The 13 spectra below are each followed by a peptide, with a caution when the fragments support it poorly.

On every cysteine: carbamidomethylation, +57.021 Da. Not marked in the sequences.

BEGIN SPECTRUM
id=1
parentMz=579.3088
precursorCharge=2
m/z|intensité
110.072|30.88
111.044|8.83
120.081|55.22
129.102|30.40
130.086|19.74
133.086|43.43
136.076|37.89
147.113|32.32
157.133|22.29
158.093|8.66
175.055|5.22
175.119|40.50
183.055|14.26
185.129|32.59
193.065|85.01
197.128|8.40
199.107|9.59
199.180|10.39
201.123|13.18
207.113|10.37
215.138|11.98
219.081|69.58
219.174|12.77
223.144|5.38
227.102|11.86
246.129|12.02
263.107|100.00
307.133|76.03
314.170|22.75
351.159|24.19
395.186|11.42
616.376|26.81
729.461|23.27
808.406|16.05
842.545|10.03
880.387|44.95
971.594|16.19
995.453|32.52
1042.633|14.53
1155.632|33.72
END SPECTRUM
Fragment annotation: none
Peptide call: no peptide assigned

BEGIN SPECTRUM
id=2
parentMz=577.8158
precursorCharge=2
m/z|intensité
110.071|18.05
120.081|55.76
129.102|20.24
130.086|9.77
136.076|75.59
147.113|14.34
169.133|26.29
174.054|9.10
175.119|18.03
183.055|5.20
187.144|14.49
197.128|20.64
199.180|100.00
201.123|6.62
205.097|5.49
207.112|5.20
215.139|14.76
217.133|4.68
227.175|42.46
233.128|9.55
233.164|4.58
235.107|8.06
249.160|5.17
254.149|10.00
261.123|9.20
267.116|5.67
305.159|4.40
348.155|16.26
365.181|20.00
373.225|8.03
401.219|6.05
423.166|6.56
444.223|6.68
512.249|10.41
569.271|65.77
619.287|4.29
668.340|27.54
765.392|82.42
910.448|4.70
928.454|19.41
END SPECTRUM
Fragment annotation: none
Peptide call: no confident match

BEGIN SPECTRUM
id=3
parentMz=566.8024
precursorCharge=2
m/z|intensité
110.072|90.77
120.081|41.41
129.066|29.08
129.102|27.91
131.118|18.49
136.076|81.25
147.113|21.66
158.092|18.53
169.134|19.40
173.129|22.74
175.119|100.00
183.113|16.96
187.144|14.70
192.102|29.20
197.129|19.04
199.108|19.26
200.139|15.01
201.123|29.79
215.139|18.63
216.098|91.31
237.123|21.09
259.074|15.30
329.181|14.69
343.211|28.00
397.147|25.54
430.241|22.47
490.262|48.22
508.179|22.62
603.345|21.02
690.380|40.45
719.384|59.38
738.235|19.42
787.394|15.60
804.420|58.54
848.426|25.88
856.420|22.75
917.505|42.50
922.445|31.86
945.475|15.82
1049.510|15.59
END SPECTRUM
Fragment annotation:
* 175.12 = y1 +R
* 490.26 = y4 +SLD
* 603.35 = y5 +I
* 690.38 = y6 +S
* 804.42 = y7 +N
* 917.51 = y8 +L
* 216.10 = b2 +TN
* 329.18 = b3 +L
* 158.09 = y1-NH3
* 787.39 = y7-NH3
Peptide call: TNLNSISLDR - secure, 98%
Cleavages seen: 6 of 9

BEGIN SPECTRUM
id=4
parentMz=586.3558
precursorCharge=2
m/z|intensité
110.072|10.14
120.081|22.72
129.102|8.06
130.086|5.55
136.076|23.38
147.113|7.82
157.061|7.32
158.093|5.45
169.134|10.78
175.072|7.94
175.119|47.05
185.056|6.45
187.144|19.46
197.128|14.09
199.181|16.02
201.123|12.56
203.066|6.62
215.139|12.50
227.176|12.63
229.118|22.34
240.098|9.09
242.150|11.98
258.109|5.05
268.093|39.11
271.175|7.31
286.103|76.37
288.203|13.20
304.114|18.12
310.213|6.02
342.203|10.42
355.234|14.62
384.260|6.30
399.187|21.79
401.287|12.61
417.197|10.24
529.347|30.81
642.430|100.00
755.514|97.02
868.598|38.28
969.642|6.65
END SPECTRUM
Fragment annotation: none
Peptide call: no peptide assigned

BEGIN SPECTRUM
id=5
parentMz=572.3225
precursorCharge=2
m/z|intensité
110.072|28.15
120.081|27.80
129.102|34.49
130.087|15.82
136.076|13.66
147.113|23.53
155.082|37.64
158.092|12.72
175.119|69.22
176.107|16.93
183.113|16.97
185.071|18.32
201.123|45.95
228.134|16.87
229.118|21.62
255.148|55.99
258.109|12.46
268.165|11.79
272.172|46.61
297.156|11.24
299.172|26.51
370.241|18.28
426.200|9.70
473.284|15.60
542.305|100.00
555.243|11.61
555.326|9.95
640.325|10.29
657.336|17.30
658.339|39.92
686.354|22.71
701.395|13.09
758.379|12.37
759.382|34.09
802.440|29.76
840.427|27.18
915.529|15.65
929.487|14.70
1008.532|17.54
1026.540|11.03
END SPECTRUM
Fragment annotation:
* 175.12 = y1 +R
* 473.28 = y4 +GIQ
* 701.40 = y6 +EV
* 802.44 = y7 +T
* 915.53 = y8 +I
* 229.12 = b2 +EV
* 158.09 = y1-NH3
* 555.33 = y5-NH3
* 201.12 = a2
* 299.17 = int(GIQ)
Peptide call: EVITEVGIQR - probable, 90%
Cleavages seen: 5 of 9

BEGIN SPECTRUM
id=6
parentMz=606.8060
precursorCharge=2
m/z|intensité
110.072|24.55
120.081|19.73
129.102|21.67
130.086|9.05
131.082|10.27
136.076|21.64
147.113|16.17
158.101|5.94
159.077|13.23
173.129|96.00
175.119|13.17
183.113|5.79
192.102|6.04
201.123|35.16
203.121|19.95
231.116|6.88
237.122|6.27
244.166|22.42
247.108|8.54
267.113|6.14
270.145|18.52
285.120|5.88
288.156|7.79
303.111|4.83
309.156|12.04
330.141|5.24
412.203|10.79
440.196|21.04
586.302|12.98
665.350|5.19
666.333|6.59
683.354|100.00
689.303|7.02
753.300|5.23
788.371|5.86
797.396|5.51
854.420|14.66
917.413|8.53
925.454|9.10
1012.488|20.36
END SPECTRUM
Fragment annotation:
* 175.12 = y1 +R
* 683.35 = y5
* 797.40 = y6 +N
* 925.45 = y7 +Q
* 1012.49 = y8 +S
* 201.12 = b2 +LS
* 288.16 = b3 +S
* 665.35 = y5-H2O
* 666.33 = y5-NH3
* 183.11 = b2-H2O
* 270.15 = b3-H2O
* 173.13 = a2
* 330.14 = int(SQN)
* 136.08 = Y immonium
Peptide call: LSSQNLYMTR - probable, 90%
Cleavages seen: 5 of 9

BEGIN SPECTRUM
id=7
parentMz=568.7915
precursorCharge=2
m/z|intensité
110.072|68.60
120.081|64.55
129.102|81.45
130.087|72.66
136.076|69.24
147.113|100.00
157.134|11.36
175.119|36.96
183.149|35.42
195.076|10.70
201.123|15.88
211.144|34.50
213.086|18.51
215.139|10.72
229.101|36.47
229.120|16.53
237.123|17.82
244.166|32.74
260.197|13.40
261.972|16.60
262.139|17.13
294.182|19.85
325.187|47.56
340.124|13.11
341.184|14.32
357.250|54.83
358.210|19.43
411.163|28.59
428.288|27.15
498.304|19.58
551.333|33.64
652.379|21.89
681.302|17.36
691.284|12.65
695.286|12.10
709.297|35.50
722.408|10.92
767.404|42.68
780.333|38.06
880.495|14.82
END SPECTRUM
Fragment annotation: none
Peptide call: none found

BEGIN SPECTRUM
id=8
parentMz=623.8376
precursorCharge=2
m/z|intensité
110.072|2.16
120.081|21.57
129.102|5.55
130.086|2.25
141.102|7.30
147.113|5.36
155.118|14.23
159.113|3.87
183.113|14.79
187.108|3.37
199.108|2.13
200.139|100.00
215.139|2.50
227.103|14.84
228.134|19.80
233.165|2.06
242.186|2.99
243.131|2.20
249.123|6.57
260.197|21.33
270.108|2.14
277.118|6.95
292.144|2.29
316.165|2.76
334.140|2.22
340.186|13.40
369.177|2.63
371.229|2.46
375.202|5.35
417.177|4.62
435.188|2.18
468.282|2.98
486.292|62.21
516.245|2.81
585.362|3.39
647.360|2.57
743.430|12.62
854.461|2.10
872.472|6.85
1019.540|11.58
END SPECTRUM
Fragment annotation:
* 147.11 = y1 +K
* 260.20 = y2 +L
* 486.29 = y4 +PE
* 585.36 = y5 +V
* 743.43 = y7 +GT
* 872.47 = y8 +E
* 1019.54 = y9 +F
* 228.13 = b2 +NI
* 375.20 = b3 +F
* 129.10 = y1-H2O
* 130.09 = y1-NH3
* 242.19 = y2-H2O
* 371.23 = y3-H2O
* 468.28 = y4-H2O
* 854.46 = y8-H2O
* 200.14 = a2
* 199.11 = int(PE-CO)
* 227.10 = int(PE)
* 249.12 = int(FE-CO)
* 277.12 = int(FE)
* 334.14 = int(FEG)
* 340.19 = int(PEL)
* 435.19 = int(FEGT)
* 120.08 = F immonium
Peptide call: NIFEGTVPELK - probable, 95%
Cleavages seen: 7 of 10

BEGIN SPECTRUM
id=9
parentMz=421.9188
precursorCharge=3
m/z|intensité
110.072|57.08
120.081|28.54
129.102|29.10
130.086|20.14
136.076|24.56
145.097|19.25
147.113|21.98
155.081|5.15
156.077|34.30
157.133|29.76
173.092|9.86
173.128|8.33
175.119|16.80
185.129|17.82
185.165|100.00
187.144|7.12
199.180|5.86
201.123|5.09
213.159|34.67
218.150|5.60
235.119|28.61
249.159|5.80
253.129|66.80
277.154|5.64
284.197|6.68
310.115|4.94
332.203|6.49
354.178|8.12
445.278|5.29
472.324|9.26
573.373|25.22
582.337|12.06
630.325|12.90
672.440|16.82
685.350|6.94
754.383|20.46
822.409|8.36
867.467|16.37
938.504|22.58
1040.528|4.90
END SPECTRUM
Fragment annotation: none
Peptide call: unknown

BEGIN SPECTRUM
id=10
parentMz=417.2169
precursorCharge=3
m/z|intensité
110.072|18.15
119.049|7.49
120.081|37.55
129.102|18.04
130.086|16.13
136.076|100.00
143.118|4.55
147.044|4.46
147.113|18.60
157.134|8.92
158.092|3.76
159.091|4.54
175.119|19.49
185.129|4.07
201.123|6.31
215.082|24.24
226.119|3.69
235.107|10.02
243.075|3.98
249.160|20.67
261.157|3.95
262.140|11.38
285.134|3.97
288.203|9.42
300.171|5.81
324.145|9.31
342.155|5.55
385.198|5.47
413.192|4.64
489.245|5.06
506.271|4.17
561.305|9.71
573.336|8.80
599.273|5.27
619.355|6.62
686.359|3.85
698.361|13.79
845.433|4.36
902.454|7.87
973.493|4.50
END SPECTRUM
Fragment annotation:
* 147.11 = y1 +K
* 262.14 = y2 +D
* 561.31 = y4 +WL
* 698.36 = y5 +H
* 845.43 = y6 +F
* 902.45 = y7 +G
* 973.49 = y8 +A
* 129.10 = y1-H2O
* 130.09 = y1-NH3
* 249.16 = a2
* 157.13 = int(LA-CO)
* 185.13 = int(LA)
* 285.13 = int(FH)
* 300.17 = int(WL)
* 324.15 = int(HW)
* 342.16 = int(GFH)
* 413.19 = int(AGFH)
* 110.07 = H immonium
* 120.08 = F immonium
* 136.08 = Y immonium
* 159.09 = W immonium
Peptide call: YLAGFHWLDK - secure, 99%
Cleavages seen: 7 of 9

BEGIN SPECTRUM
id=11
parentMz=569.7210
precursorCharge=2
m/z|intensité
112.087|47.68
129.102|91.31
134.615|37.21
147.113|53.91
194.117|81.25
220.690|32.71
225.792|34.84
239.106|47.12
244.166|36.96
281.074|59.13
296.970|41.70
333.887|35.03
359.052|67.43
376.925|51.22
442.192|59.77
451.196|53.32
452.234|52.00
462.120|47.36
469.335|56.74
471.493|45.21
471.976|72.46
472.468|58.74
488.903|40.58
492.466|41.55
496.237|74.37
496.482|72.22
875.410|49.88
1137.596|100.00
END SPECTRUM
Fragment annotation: none
Peptide call: no peptide assigned

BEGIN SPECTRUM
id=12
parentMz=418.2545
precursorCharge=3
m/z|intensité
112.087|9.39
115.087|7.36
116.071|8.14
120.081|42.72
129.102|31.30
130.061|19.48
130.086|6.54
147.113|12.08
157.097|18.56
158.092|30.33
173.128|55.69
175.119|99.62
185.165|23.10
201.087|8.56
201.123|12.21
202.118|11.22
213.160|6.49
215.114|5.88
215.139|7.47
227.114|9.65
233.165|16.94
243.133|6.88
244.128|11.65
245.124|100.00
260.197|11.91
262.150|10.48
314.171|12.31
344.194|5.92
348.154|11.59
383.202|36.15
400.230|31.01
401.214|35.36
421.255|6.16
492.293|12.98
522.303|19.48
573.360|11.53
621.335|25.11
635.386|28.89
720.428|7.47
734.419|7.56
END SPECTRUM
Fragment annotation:
* 147.11 = y1 +K
* 260.20 = y2 +L
* 129.10 = y1-H2O
* 130.09 = y1-NH3
* 621.34 = b6-NH3
* 734.42 = b7-NH3
Peptide call: ALLQPDIELLK - uncertain, 45%; or something unlisted - uncertain, 55%

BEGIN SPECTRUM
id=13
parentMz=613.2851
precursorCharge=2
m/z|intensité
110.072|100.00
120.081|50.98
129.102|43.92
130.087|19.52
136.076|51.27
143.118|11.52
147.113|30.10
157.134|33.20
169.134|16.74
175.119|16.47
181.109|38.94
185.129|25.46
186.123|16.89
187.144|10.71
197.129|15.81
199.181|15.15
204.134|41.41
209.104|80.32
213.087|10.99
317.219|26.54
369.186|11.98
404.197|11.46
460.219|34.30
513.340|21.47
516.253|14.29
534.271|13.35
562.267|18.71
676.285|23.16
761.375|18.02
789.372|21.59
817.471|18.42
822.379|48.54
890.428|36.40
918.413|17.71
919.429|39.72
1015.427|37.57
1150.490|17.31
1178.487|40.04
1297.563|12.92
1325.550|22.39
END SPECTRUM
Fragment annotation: none
Peptide call: no confident match

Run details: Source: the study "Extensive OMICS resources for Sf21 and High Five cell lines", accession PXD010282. Species in the dataset: Spodoptera frugiperda and Trichoplusia ni. Protein cleavage by trypsin. The software merged each recognised isotope cluster into one peak at charge 1.